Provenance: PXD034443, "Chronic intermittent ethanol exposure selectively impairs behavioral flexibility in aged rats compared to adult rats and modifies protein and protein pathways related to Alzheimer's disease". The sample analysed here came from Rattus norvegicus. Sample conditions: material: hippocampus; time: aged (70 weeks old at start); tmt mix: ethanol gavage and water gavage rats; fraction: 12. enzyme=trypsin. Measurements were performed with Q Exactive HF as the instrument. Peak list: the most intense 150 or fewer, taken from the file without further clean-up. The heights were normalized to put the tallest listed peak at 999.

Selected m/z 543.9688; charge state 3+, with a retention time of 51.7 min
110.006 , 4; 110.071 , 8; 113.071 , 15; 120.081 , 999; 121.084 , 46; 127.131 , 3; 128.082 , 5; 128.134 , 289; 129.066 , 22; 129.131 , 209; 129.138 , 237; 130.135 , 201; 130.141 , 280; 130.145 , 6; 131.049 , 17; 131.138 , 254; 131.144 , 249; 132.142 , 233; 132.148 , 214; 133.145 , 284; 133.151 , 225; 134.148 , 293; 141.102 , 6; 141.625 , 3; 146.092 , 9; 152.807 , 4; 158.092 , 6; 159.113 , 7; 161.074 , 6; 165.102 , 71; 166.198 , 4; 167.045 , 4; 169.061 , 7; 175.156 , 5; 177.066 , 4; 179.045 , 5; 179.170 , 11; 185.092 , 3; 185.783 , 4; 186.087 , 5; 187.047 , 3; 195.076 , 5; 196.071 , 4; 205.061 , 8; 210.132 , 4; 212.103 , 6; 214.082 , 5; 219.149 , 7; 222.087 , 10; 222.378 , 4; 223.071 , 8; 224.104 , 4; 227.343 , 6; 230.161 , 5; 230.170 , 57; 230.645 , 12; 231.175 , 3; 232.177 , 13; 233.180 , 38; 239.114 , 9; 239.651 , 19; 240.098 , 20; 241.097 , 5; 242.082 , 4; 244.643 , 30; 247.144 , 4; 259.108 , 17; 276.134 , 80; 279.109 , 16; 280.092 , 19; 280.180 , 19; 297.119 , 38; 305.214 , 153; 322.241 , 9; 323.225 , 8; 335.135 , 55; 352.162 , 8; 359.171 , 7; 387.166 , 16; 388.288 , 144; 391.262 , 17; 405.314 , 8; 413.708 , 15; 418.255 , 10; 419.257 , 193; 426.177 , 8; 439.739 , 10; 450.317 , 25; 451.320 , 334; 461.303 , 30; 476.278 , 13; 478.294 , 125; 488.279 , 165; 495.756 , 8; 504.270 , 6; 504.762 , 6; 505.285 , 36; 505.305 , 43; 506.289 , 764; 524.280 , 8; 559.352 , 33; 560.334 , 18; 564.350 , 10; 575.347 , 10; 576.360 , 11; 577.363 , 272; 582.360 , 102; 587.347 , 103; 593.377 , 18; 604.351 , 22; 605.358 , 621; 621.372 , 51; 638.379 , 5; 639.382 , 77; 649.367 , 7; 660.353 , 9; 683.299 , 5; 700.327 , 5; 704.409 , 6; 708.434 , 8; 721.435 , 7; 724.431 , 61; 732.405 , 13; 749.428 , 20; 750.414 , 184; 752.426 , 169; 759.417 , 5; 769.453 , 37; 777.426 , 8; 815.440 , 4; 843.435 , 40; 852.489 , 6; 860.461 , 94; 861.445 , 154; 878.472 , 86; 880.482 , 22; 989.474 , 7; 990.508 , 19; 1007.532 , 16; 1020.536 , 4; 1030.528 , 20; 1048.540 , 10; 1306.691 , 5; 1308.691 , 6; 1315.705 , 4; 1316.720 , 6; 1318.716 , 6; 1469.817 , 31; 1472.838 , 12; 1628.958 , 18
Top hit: [TMTpro]-NSVFQQ[Ammonia-loss]GMK[TMTpro], 0.80; alternatively [TMTpro]-NSVFQ[Ammonia-loss]QGMK[TMTpro], 0.05
Neutral mass: 1628.885 Da
Matched peaks (top candidate):
- 120.081: immonium F
- 506.289: b2
- 605.358: b3
- 451.320: y1
- 134.148: reporter
- 128.134: reporter
- 133.145: reporter
- 130.141: reporter
- 577.363: a3
- 131.138: reporter
- 131.144: reporter
- 129.138: reporter
- 132.142: reporter
- 133.151: reporter
- 132.148: reporter
- 129.131: reporter
- 130.135: reporter
- 419.257: b1
- 750.414: y4
- 752.426: b4
- 488.279: b2-18
- 861.445: y5-17
- 305.214: cleaved tag
- 478.294: a2
- 587.347: b3-18
- 582.360: y2
- 878.472: y5
- 276.134: int. FQ
- 639.382: y3
- 724.431: a4
- 621.372: y3-18
- 121.084: immonium F M+1
- 297.119: int. QQ[Ammonia-loss]G
- 880.482: b5
- 240.098: int. QQ[Ammonia-loss]
- 1030.528: b7-18
- 391.262: a1
- 387.166: int. FQQ[Ammonia-loss]
- 732.405: y4-18
- 1048.540: b7
- 439.739: y5^2+
- 564.350: y2-18
- 169.061: int. Q[Ammonia-loss]G
- 219.149: int. VF-28
- 212.103: int. QQ[Ammonia-loss]-28
- 852.489: a5
- 504.762: y6-17^2+
- 130.145: reporter
- 247.144: int. VF
- 1020.536: a7
- 127.131: reporter